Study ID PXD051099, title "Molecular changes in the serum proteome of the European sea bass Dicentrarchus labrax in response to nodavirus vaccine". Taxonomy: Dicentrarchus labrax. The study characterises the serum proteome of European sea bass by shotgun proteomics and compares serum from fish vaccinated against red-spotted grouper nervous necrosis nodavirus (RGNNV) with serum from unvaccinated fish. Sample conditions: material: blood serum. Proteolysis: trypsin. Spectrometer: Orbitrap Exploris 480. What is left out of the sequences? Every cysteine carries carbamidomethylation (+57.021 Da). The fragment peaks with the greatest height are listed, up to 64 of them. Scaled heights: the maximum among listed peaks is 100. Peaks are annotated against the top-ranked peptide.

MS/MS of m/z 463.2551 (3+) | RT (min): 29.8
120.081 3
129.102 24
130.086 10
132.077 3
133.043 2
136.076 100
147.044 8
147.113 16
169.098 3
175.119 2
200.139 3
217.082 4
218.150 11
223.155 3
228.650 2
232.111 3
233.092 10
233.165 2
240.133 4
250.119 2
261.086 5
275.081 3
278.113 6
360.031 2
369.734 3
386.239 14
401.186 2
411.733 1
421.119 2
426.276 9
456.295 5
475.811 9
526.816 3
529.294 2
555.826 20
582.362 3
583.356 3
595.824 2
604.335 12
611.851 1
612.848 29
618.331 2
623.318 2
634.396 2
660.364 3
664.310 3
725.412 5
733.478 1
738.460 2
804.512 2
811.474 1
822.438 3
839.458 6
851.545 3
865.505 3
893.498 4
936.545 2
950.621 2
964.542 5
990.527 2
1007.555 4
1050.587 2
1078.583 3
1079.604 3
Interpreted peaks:
136.076 Y immonium
612.848 y11^2
129.102 y1-H2O
555.826 y10^2
147.113 y1
386.239 y4
604.335 y11-NH3^2
218.150 y2
130.086 y1-NH3
426.276 y8^2
475.811 y9^2
278.113 b2
261.086 b2-NH3
240.133 internal-PAA
169.098 internal-PA
851.545 y8
369.734 y7^2
275.081 internal-NC
582.362 y6
200.139 y2-H2O
133.043 C(cam) immonium
250.119 a2
950.621 y9
738.460 y7
529.294 internal-CVIR
421.119 b3-NH3
Top hit: YNCVIRPVPAAK
ID confidence: 99%
Modified residues: only the fixed ones; Elemental formula: C62H102N18O16S; Calculated mass: 1386.7442 Da; Precursor error: -0.5 ppm; Explained intensity: 73%; Backbone bonds with an ion: 9 of 11; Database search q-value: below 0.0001; Source protein: Cystatin fetuin-B-type domain-containing protein (A0A8P4G3X5); Location: 133-144; Species: Dicentrarchus labrax; Observed mass: 1386.743 Da; Order not fixed by the main ion series: P7-V8, P9-A10